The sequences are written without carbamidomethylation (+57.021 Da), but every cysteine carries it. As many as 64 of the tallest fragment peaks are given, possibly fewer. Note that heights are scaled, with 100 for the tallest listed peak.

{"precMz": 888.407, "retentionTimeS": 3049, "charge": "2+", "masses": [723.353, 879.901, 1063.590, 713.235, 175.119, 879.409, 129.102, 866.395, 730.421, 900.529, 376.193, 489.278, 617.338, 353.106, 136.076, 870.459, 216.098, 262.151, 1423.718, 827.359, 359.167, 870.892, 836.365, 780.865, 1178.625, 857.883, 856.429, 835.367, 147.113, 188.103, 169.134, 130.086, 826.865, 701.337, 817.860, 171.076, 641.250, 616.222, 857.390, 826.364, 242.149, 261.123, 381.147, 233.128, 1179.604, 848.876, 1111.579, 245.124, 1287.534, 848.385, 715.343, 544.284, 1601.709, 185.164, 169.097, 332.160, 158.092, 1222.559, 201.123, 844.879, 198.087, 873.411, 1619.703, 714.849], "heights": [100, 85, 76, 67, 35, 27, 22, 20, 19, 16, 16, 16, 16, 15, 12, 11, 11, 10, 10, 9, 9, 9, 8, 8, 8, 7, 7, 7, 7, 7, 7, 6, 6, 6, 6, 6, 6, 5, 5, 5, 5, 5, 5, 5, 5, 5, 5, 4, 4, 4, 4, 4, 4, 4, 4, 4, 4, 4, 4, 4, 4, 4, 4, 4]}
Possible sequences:
1. NTDGSTDYGILQINSR and a sodium ion in place of a proton (+21.982 Da), position not fixed by the fragments (high, 90%)
Source protein: Lysozyme C (LYZ, P00698) | Position in protein: 64-79 | Taxon: Gallus gallus | Precursor neutral mass: 1774.799 Da
Annotated peaks:
ion	m/z
y1	175.12
y2	262.15
y3	376.19
y4	489.28
y5	617.34
y6	730.42
y8	900.53
y9	1063.59
y10	1178.63
y13	1423.72
y14++	780.87
b2	216.10
b3	353.11
b7	713.24
b15	1601.71
y1-NH3	158.09
y2-NH3	245.12
y3-NH3	359.17
b2-H2O	198.09
a2	188.10
parent-H2O++	879.41
parent-NH3++	879.90
internal-LQ	242.15
Imm-Y	136.08

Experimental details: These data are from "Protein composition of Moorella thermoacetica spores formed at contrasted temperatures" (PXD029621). This sample is of Moorella thermoacetica ATCC 39073 origin. Spores lysed by bead beating, proteins given a short SDS-PAGE migration and in-gel trypsin digestion; nanoLC C18 75-min gradient on a Q Exactive Plus, data-dependent HCD, label-free spectral counting. The enzyme used for digestion was trypsin. Acquired on Exactive Plus with HCD.